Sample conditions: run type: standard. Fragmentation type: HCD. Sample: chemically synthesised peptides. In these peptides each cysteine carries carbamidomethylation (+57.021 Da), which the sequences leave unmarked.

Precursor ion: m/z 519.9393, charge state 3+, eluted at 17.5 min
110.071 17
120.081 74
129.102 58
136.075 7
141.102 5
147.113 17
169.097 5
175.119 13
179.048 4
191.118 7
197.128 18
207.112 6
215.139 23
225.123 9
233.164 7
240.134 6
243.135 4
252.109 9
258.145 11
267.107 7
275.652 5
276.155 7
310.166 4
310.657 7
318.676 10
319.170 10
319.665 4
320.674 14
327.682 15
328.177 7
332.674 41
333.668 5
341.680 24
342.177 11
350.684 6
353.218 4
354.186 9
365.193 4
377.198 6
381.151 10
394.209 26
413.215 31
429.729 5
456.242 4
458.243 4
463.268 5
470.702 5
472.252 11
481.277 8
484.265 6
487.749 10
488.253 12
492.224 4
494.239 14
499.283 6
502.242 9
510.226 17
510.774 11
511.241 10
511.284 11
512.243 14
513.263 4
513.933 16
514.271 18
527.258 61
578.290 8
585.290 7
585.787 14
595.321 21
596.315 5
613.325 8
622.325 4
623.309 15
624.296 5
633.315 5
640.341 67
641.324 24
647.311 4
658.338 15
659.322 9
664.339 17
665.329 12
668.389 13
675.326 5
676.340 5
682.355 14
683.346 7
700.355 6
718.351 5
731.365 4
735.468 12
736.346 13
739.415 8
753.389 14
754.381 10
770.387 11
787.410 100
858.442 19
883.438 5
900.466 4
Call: ELKQNSAFINHEK (high)
Monoisotopic mass: 1556.7947 Da; Share of listed intensity explained: 64%; Bonds covered: 10 of 12
Assigned peaks: 110.071 = imm(H) | 120.081 = imm(F) | 129.102 = y1-H2O | 147.113 = y1 | 207.112 = y3(2+) | 215.139 = a2 | 225.123 = b2-H2O | 243.135 = b2 | 252.109 = int(NH) | 258.145 = y2-H2O | 267.107 = int(HE) | 276.155 = y2 | 320.674 = y5(2+) | 341.680 = b6-H2O(2+) | 350.684 = b6(2+) | 353.218 = b3-H2O | 365.193 = int(INH) | 377.198 = b7-H2O(2+) | 381.151 = int(NHE) | 394.209 = y6(2+) | 413.215 = y3 | 429.729 = y7(2+) | 481.277 = b4-H2O | 494.239 = int(INHE) | 499.283 = b4 | 510.226 = y4-NH3 | 513.933 = prec-H2O(3+) | 514.271 = prec-H2O(3+) 13C | 527.258 = y4 | 585.290 = y10-H2O(2+) | 585.787 = y10-NH3(2+) | 595.321 = b5-H2O | 613.325 = b5 | 622.325 = y5-H2O | 623.309 = y5-NH3 | 633.315 = b11-NH3(2+) | 640.341 = y5 | 658.338 = y11(2+) | 682.355 = b6-H2O | 700.355 = b6 | 753.389 = b7-H2O | 754.381 = b7-NH3 | 770.387 = y6-NH3 | 787.410 = y6 | 858.442 = y7 | 900.466 = b8-H2O